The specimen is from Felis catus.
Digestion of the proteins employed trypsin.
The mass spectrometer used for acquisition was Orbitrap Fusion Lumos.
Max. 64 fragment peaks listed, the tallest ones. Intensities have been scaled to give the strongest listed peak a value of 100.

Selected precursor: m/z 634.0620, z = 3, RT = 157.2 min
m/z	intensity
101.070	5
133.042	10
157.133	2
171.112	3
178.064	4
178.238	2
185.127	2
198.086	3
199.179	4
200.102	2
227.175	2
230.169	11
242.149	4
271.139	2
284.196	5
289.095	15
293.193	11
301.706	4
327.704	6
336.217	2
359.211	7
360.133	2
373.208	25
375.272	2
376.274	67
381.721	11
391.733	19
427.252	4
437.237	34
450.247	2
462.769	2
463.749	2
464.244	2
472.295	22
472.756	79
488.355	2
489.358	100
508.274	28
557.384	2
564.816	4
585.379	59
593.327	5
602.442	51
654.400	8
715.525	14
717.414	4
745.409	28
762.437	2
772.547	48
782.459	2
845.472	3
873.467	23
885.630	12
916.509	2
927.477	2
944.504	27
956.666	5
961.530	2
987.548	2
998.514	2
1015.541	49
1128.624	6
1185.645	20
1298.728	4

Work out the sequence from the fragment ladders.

The precursor is at m/z 634.0620, its charge is 3+, and its neutral mass is 1899.164 Da.

y series read C-terminus first; origin at water plus a proton (19.018):
y1 376.274: +357.256 = K(+229.16)
y2 489.358: +113.084 = L/I
y3 602.442: +113.084 = L/I
y4 715.525: +113.083 = L/I
y5 772.547: +57.022 = G
y6 885.630: +113.083 = L/I
y7 956.666: +71.036 = A
Remainder from the last y ion to MH+: 943.51 = an unread stretch

b series (read from the N-terminus; start 1.007, a proton):
b1 359.211: +358.204 = E with the terminal +229.16
b2 472.295: +113.084 = L/I
b3 585.379: +113.084 = L/I
b4 745.409: +160.030 = C(+57.02)
b5 873.467: +128.058 = Q
b6 944.504: +71.037 = A
b7 1015.541: +71.037 = A
b8 1128.624: +113.083 = L/I
b9 1185.645: +57.021 = G
b10 1298.728: +113.083 = L/I
Going from the last b ion to the whole peptide (MH+ minus water): 583.43 = an unread stretch

The peptide [TMT6plex]-ELLC[Carbamidomethyl]QAALGLILK[TMT6plex] is the match, with a theoretical mass of 1899.163 Da. Caveat: nothing in these steps tells L from I.

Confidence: 99%
Peak annotations:
immonium Q	101.070
immonium C(cam)	133.042
int. AL-28	157.133
int. LG	171.112
int. AL	185.127
int. LL-28	199.179
int. QA	200.102
int. LL	227.175
intact tag	230.169
int. ALG	242.149
int. QAA	271.139
int. LGL	284.196
int. C[Carbamidomethyl]Q	289.095
b1	359.211
int. C[Carbamidomethyl]QA	360.133
y1	376.274
b2	472.295
y2	489.358
a3	557.384
b3	585.379
y3	602.442
y4	715.525
a4	717.414
b4	745.409
y5	772.547
a5	845.472
b5	873.467
y6	885.630
a6	916.509
b6-17	927.477
b6	944.504
y7	956.666
a7	987.548
b7-17	998.514
b7	1015.541
b8	1128.624
b9	1185.645
b10	1298.728